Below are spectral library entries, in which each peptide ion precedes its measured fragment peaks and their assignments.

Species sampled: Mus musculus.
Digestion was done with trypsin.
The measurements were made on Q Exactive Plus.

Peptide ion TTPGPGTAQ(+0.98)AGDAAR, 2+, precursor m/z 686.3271
97.448; 0.203
127.086; 0.199 <internal-PG-CO>
129.102; 0.188
130.086; 0.318
155.081; 0.726 <internal-PG>
175.107; 0.205 <a2>
175.120; 0.229 <y1>
317.191; 0.643 <y3>
489.242; 0.196 <y5>
508.247; 0.226 <y11^2>
560.280; 0.652 <y6>
585.280; 1.000 <y13^2>
689.319; 0.580 <y7>
760.356; 0.608 <y8>
836.389; 0.202
861.416; 0.234 <y9>
918.428; 0.607 <y10>
1015.477; 0.245 <y11>
1072.498; 0.530 <y12>
1169.542; 0.858 <y13>
Est. probability: 99%

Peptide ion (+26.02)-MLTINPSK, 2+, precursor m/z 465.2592
66.465; 0.046
70.066; 0.610 <Imm-P>
72.081; 0.560
84.045; 0.127
84.081; 0.274 <Imm-K-NH3>
86.097; 0.759 <Imm-L/I>
88.040; 0.052
95.086; 0.037
97.065; 0.053
101.071; 0.146
102.055; 0.047
104.053; 0.133 <Imm-M>
110.071; 0.154
112.112; 0.060
115.075; 0.046
120.081; 0.460
123.080; 0.074
129.102; 0.345 <y1-H2O>
130.068; 1.000 <a1>
130.086; 0.131 <y1-NH3>
136.075; 0.343
147.112; 0.289 <y1>
155.106; 0.054
157.133; 0.041
158.063; 0.171 <b1>
166.085; 0.074
169.085; 0.043
173.129; 0.371
175.118; 0.136
183.101; 0.052
185.056; 0.070
187.144; 0.062 <internal-LT-CO>
201.123; 0.112
215.138; 0.067 <internal-LT>
218.152; 0.037
234.144; 0.076 <y2>
235.117; 0.068
243.152; 0.544 <a2>
246.154; 0.045
249.159; 0.042
265.153; 0.051
269.106; 0.048
271.146; 0.203 <b2>
278.153; 0.042
331.197; 0.601 <y3>
348.154; 0.044
359.239; 0.040
360.027; 0.048
361.025; 0.047
362.027; 0.123
370.153; 0.042
372.194; 0.126 <b3>
427.231; 0.045 <y4-H2O>
428.222; 0.040
445.241; 0.262 <y4>
552.261; 0.051
558.321; 0.146 <y5>
601.361; 0.159
651.346; 0.044
652.348; 0.066
659.372; 0.339 <y6>
674.400; 0.043
724.361; 0.059
729.421; 0.203
Est. probability: 90%

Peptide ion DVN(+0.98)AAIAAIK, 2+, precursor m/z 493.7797
70.066; 0.069
72.081; 0.204 <Imm-V>
84.045; 0.032
84.081; 0.053 <Imm-K-NH3>
86.097; 0.422 <Imm-L/I>
88.039; 0.034 <a1>
101.071; 0.028
110.071; 0.047
120.081; 0.062
127.086; 0.045
128.107; 0.017
129.102; 0.070 <y1-H2O>
130.086; 0.032 <y1-NH3>
136.076; 0.035
142.086; 0.044
143.118; 0.011
147.112; 0.076 <y1>
157.133; 0.097 <internal-AI-CO>
159.076; 0.019 <internal-N(+0.98)A-CO>
169.097; 0.046
175.119; 0.035
178.086; 0.048
185.128; 0.055 <internal-AI>
185.165; 0.041
187.073; 0.035 <internal-N(+0.98)A>
187.107; 1.000 <a2>
197.128; 0.010
199.180; 0.030
213.159; 0.019
215.102; 0.180 <b2>
215.135; 0.032
242.150; 0.018
243.133; 0.048
256.165; 0.059 <internal-AAI>
258.107; 0.061 <internal-N(+0.98)AA>
260.197; 0.051 <y2>
291.170; 0.017
314.134; 0.011
327.202; 0.040 <internal-AAIA>
329.145; 0.021
330.128; 0.070 <b3>
331.234; 0.052 <y3>
371.191; 0.052 <internal-N(+0.98)AAI>
390.210; 0.029
398.239; 0.032
400.184; 0.045
402.271; 0.075 <y4>
442.231; 0.045
485.273; 0.019
513.266; 0.103
515.355; 0.069 <y5>
586.389; 0.087 <y6>
618.318; 0.019
651.342; 0.038
657.429; 0.075 <y7>
772.454; 0.269 <y8>
812.398; 0.025
Est. probability: 99%